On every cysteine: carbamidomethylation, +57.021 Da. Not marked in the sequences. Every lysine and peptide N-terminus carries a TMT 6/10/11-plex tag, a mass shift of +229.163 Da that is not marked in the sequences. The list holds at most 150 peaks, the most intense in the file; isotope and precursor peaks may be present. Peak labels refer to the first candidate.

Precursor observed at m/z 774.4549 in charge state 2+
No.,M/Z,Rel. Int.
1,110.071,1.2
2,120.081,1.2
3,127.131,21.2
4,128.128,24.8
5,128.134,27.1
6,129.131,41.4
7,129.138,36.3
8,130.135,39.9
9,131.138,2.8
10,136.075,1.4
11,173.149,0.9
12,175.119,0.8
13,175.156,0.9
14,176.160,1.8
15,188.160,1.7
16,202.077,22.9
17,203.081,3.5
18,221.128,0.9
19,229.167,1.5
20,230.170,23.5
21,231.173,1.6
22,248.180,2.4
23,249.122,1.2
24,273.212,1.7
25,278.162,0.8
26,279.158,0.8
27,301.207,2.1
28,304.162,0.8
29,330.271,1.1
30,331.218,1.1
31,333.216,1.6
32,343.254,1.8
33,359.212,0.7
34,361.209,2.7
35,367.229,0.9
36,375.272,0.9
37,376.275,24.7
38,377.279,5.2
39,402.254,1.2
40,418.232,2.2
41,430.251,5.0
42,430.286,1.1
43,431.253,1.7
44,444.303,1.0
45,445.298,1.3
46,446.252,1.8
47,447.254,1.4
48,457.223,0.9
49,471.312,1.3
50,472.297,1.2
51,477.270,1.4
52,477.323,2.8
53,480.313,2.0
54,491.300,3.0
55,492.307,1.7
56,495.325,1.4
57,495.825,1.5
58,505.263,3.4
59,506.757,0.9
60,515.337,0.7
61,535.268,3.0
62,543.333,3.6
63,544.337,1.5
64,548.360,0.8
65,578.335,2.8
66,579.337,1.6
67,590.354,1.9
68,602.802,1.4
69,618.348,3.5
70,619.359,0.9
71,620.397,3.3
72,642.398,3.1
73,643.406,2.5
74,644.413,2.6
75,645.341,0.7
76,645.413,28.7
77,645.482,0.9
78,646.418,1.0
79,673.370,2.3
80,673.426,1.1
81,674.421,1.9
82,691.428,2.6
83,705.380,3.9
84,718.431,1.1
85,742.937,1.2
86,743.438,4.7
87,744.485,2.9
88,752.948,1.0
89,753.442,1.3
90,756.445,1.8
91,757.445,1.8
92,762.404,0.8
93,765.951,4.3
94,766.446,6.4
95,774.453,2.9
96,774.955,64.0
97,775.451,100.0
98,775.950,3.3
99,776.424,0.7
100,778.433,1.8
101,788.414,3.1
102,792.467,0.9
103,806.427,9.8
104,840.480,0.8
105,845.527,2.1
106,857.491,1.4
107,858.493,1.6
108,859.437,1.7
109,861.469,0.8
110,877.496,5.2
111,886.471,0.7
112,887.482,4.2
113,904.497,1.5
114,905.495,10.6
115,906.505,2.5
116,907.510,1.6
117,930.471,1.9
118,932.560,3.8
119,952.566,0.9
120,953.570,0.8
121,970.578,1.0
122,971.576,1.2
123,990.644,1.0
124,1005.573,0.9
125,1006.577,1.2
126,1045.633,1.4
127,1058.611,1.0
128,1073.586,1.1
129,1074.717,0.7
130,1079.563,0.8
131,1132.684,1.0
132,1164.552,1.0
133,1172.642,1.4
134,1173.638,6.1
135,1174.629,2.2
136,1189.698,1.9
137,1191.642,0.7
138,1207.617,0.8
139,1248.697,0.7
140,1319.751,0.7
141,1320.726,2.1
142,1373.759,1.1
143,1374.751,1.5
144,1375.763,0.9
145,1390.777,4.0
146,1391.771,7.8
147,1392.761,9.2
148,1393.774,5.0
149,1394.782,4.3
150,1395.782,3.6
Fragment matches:
ion	m/z
tag reporter	129.131
tag reporter	130.135
tag reporter	129.138
tag reporter	128.134
tag reporter	128.128
y1	376.275
tag ion	230.170
tag reporter	127.131
precursor-NH3²⁺ iso1	766.446
y1 iso1	377.279
b2	430.251
precursor-NH3²⁺	765.951
b3	543.333
b4	642.398
y2	491.300
precursor²⁺	774.453
tag reporter	131.138
y3	578.335
b4 iso1	643.406
b1	301.207
b5	756.445
b5 iso1	757.445
y2 iso1	492.307
b2 iso1	431.253
a1	273.212
tag ion iso1	231.173
y3 iso1	579.337
b3 iso1	544.337
b9	1172.642
b6	857.491
b7 iso1	971.576
a2	402.254
b7	970.578
y7	1005.573
b7-H2O	952.566
y5	792.467
b7-H2O iso1	953.570
a3	515.337
Candidates:
- AELVNTISN[Deamidated]K	confident
Formula: C62[13C]8H120N14[15N]2O22
Mass error: -1.3 ppm
Bond coverage: 9 of 9
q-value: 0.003
Precursor neutral mass: 1546.895 Da

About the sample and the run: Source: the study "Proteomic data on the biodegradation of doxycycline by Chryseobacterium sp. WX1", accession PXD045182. Sample source (organism): Chryseobacterium sp. P567. Conditions of this sample: strain: WX1; material: cells; time: 24 h; medium: doxycycline degradation medium. The digestion used trypsin. Fragmentation: HCD; instrument: Orbitrap Exploris 480.